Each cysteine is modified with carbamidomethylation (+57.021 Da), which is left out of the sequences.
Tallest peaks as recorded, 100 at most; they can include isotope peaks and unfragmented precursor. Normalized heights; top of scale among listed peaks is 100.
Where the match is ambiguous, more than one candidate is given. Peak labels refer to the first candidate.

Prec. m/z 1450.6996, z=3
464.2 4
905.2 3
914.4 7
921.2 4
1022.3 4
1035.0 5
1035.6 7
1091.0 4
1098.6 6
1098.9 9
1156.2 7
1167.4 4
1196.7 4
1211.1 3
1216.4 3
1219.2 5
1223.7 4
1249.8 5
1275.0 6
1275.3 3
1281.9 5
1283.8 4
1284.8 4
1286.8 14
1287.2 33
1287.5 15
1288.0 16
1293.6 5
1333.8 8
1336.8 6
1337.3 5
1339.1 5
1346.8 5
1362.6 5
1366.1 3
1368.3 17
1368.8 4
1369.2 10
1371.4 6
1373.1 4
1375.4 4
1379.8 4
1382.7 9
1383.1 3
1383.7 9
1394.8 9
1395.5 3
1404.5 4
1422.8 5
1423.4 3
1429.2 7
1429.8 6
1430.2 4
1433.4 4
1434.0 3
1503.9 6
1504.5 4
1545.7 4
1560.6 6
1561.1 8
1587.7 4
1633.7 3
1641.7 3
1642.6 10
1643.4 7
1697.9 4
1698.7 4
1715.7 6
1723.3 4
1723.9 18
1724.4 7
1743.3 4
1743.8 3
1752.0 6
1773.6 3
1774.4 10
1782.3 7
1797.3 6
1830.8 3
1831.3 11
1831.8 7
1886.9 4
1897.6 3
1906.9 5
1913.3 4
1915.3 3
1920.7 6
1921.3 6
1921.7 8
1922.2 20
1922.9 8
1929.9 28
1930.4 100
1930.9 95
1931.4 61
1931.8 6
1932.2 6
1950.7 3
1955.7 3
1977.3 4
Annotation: y19^2 (1098.9); y21^2 (1219.2); y33^3 (1287.2); y36^3 (1368.3); y24^2 (1382.7); b28-H2O^2 or b28-NH3^2 (1642.6); y29^2 (1723.3); y31^2 (1831.3); y33^2 (1930.4)
Rank 1: TM(ox)SGVPTNTYYNLQAQQQLQLQHQQQQQQAQQAAGGYR
Confidence: 90%
Competing matches: -
Modified residues: oxidation on M2
Elemental formula: C183H285N59O63S
Theoretical neutral mass: 4349.0632 Da
Intensity explained: 23%
Bond coverage: 7 of 37
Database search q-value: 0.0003
Order not fixed by the main ion series: T1-M2, S3-V5, P6-T7, N8-T9, Y10-Q14, A15-Q17, Q18-L19, Q20-R38

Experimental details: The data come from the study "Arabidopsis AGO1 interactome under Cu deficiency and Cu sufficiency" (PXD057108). Species of origin: Arabidopsis thaliana. Recorded for this sample: strain: Col-0; material: seedlings; time: 12 days growth; extract: Strep-Tactin affinity purification of TST-AGO1 complexes. The proteins underwent trypsin digestion. Recorded with CID fragmentation (instrument: Orbitrap Fusion). MS2 resolution: low (0.5 m/z tolerance).